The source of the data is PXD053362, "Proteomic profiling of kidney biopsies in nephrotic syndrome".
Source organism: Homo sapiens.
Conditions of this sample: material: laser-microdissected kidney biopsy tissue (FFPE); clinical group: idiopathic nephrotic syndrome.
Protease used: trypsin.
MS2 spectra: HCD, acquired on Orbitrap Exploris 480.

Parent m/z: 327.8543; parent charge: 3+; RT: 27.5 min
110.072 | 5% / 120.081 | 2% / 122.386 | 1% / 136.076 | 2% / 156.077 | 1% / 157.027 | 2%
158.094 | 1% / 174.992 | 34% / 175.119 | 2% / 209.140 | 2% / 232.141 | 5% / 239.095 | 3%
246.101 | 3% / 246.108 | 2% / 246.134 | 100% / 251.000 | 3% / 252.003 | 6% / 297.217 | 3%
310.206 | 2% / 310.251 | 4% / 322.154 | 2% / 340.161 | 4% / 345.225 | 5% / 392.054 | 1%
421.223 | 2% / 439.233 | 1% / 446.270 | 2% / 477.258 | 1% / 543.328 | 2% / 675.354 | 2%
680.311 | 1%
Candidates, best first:
- TTHVPTLGR	99%
Calculated mass: 980.5403 Da | Share of listed intensity explained: 15% | Bond coverage: 6 of 8 | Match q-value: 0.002 | Protein: Laminin subunit alpha-5 (LAMA5, O15230) | Position in protein: 1290-1298 | Measured neutral mass: 980.541 Da | Cleavage: one end was not made by the enzyme | Residues whose order the peaks leave open: T1-H3
Ions assigned:
110.072 | 5% [imm H] / 120.081 | 2% [n/a] / 122.386 | 1% [n/a] / 136.076 | 2% [n/a] / 156.077 | 1% [n/a] / 157.027 | 2% [n/a]
158.094 | 1% [y1-NH3] / 174.992 | 34% [n/a] / 175.119 | 2% [y1] / 209.140 | 2% [n/a] / 232.141 | 5% [y2] / 239.095 | 3% [n/a]
246.101 | 3% [n/a] / 246.108 | 2% [n/a] / 246.134 | 100% [n/a] / 251.000 | 3% [n/a] / 252.003 | 6% [n/a] / 297.217 | 3% [n/a]
310.206 | 2% [n/a] / 310.251 | 4% [n/a] / 322.154 | 2% [b3-H2O] / 340.161 | 4% [b3] / 345.225 | 5% [y3] / 392.054 | 1% [n/a]
421.223 | 2% [b4-H2O] / 439.233 | 1% [b4] / 446.270 | 2% [y4] / 477.258 | 1% [n/a] / 543.328 | 2% [y5] / 675.354 | 2% [n/a]
680.311 | 1% [n/a]